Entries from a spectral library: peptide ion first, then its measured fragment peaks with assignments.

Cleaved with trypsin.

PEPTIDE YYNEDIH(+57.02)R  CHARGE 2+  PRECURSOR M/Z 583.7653
82.986 18
84.045 20 Imm-E-H2O
84.081 24
84.649 16
86.096 97 Imm-L/I
87.055 31 Imm-N
88.076 67
99.320 18
100.687 17
102.055 20 Imm-E
110.071 243 Imm-H
114.783 18
120.081 17
129.102 69
133.683 20
136.065 40
136.076 999 Imm-Y
147.113 25
159.113 44
167.093 77
175.119 123 y1
182.250 19
187.108 28
278.114 32 internal-YN
299.139 449 a2
327.134 44 b2
369.199 75 y2
420.702 83 y6++
482.282 127 y3
483.291 21
493.724 32 y7-NH3++
502.232 87 y7++
509.809 28
597.310 118 y4
726.352 127 y5
823.365 87 y6-NH3
840.395 380 y6
1003.458 94 y7
1014.425 29
Estimated confidence: 0.90